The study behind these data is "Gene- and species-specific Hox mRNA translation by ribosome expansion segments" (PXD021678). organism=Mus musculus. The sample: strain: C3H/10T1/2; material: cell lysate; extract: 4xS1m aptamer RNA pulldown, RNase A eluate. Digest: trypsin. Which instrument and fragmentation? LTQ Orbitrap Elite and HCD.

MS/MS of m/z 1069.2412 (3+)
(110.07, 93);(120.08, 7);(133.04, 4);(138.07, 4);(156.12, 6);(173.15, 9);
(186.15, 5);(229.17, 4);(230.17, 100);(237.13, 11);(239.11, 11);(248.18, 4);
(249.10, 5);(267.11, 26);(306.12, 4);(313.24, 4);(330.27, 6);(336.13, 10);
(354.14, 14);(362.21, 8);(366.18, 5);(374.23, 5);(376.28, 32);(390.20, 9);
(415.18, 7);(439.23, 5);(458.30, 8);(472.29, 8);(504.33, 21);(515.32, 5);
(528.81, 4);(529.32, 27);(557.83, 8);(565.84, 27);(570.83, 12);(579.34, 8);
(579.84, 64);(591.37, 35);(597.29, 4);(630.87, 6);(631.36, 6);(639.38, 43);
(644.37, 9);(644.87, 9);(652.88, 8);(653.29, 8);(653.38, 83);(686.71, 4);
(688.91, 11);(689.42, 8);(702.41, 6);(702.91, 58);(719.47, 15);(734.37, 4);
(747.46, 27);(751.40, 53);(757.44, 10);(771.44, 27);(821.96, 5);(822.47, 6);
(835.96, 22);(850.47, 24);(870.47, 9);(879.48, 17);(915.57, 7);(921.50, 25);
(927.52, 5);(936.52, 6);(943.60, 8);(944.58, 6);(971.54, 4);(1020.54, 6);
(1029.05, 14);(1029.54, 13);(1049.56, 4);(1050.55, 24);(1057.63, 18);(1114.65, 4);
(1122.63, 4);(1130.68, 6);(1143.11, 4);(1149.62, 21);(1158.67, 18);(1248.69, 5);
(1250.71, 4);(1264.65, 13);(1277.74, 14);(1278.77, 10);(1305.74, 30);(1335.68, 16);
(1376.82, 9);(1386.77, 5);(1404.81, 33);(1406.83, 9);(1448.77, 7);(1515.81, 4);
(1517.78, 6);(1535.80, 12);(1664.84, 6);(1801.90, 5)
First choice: [TMT6plex]-C[Carbamidomethyl]K[TMT6plex]PVNTFVHESLADVQ[Deamidated]AVC[Carbamidomethyl]SQK[TMT6plex]
Confidence in the match: confident
Runners-up: none
PTMs: a TMT 6/10/11-plex tag on the N-terminus, carbamidomethylation on C1, a TMT 6/10/11-plex tag on K2, deamidation on Q16, carbamidomethylation on C19 and a TMT 6/10/11-plex tag on K22; Chemical formula: C131[13C]12H232N33[15N]3O42S2; Monoisotopic mass: 3204.6880 Da; Matched intensity: 78%; Backbone bonds with an ion: 20 of 21; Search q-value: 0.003; Taxon: Bos taurus; Order not shown by the fragments: P3-V4
Fragment matches:
imm(H)	110.07
imm(F)	120.08
imm(C(cam))	133.04
tag ion	230.17
VH internal	237.13
HE-CO internal	239.11
HE-H2O internal	249.10
HE internal	267.11
HES-H2O internal	336.13
HES internal	354.14
a1	362.21
VHE internal	366.18
b2 2+	374.23
y1	376.28
b1	390.20
ADVQ[Deamidated] internal	415.18
b4 2+	472.29
y2	504.33
b5 2+	529.32
b6-H2O 2+	570.83
b6 2+	579.84
y3	591.37
b7-H2O 2+	644.37
b7-NH3 2+	644.87
b7 2+	653.38
b8 2+	702.91
a2	719.47
y4-NH3	734.37
b2	747.46
y4	751.40
b9 2+	771.44
b10 2+	835.96
y5	850.47
b11-H2O 2+	870.47
b11 2+	879.48
y6	921.50
b13 2+	971.54
b14-NH3 2+	1020.54
b14 2+	1029.05
y7	1050.55
b5	1057.63
a6	1130.68
b16 2+	1143.11
y8	1149.62
b6	1158.67
y9	1264.65
a7	1277.74
b7	1305.74
y10	1335.68
a8	1376.82
b8	1404.81
y11	1448.77
y12-H2O	1517.78
y12	1535.80
y13	1664.84
y14	1801.90